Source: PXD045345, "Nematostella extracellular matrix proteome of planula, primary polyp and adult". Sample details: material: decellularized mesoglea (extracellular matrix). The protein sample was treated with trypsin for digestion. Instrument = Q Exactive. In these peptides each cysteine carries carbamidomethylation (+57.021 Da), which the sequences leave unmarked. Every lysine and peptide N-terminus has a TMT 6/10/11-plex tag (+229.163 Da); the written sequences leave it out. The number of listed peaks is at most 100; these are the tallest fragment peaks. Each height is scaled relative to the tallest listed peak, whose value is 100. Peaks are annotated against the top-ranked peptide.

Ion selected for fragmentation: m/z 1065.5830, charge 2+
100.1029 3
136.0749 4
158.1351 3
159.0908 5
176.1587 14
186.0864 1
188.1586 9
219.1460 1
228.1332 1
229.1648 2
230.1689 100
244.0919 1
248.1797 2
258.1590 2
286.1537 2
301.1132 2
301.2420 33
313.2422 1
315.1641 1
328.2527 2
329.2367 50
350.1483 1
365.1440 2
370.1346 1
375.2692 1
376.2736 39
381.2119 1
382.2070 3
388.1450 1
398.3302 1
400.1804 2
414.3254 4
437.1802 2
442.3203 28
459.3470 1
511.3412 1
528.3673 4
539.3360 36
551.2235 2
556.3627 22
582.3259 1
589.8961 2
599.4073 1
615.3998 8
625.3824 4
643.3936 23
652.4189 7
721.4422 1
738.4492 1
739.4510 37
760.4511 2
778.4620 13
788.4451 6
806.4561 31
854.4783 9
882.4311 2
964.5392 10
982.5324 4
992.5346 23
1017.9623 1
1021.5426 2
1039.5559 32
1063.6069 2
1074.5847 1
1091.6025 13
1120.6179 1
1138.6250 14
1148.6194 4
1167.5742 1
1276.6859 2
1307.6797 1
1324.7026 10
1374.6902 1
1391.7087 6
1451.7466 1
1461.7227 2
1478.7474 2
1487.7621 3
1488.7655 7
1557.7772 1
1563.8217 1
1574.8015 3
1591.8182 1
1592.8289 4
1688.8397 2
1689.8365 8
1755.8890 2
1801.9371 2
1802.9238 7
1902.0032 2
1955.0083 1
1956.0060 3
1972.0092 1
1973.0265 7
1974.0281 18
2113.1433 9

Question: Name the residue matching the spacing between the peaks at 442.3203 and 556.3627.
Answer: The residue matching the gap of 114.0424 is asparagine (N), residue mass 114.0429.

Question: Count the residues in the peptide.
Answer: The peptide has 14 residues.

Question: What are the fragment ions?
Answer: 136.0749 -> imm. Y, 159.0908 -> imm. W, 186.0864 -> internal GQ, 228.1332 -> internal LN, 230.1689 -> intact tag, 244.0919 -> internal QD, 258.1590 -> internal WV-CO, 286.1537 -> internal WV, 301.1132 -> internal GQD, 301.2420 -> a1, 315.1641 -> internal LNS, 329.2367 -> b1, 350.1483 -> internal YW, 365.1440 -> internal NSY, 376.2736 -> y1, 388.1450 -> internal GQDS, 400.1804 -> internal VGQD, 414.3254 -> a2, 437.1802 -> internal SYW, 442.3203 -> b2, 528.3673 -> a3, 539.3360 -> y2, 551.2235 -> internal NSYW, 556.3627 -> b3, 615.3998 -> a4, 625.3824 -> b4-H2O, 643.3936 -> b4, 652.4189 -> y3, 721.4422 -> y4-H2O, 739.4510 -> y4, 778.4620 -> a5, 788.4451 -> b5-H2O, 806.4561 -> b5, 854.4783 -> y5, 964.5392 -> a6, 982.5324 -> y6, 992.5346 -> b6, 1021.5426 -> y7-H2O, 1039.5559 -> y7, 1063.6069 -> a7, 1074.5847 -> b7-NH3, 1091.6025 -> b7, 1120.6179 -> y8-H2O, 1138.6250 -> y8, 1148.6194 -> b8, 1276.6859 -> b9, 1307.6797 -> y9-NH3, 1324.7026 -> y9, 1374.6902 -> b10-NH3, 1391.7087 -> b10, 1461.7227 -> b11-NH3, 1478.7474 -> b11, 1487.7621 -> y10, 1557.7772 -> y11-NH3, 1563.8217 -> a12, 1574.8015 -> y11, 1591.8182 -> b12, 1688.8397 -> y12, 1801.9371 -> y13

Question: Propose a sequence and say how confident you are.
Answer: VLNSYWVGQDSIYK
Certainty: near certain

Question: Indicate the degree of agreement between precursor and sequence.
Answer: Theoretical m/z = 1065.5854, thus error = -2.3 ppm.

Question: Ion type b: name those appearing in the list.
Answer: b1, b2, b3, b4, b5, b6, b7, b8, b9, b10, b11 and b12.

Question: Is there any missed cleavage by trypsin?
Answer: None present.